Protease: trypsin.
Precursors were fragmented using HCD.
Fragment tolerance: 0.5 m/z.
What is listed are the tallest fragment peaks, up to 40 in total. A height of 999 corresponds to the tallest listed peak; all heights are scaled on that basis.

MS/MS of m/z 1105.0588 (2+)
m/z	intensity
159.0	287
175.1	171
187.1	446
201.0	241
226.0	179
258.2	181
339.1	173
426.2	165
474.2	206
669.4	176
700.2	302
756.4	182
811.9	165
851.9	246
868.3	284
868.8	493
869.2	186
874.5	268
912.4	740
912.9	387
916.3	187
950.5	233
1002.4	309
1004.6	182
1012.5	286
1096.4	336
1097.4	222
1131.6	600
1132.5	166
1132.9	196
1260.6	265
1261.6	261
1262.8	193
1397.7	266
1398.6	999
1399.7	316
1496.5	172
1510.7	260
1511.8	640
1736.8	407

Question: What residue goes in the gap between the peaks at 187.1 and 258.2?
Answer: Measured gap 71.1 versus residue mass 71.0: a match to alanine (A).

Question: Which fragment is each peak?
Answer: 175.1 = y_1 +R, 1002.4 = y_8, 1131.6 = y_9 +E, 1260.6 = y_10 +E, 1397.7 = y_11 +H, 1510.7 = y_12 +L, 756.4 = y_12^2, 868.8 = y_14^2 +PQ, 912.4 = y_15^2 +S, 187.1 = b_2 +SV, 258.2 = b_3 +A, 474.2 = b_5 +ES, 159.0 = a_2, 1096.4 = prec-H2O^2, 1132.5 = y_9+i, 1261.6 = y_10+i

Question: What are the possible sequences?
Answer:
- SVAESPQLHEEESLKEQLR	high

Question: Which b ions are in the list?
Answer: b2, b3 and b5.

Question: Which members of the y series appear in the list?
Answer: y1, y8, y9, y10, y11, y12, y14 and y15.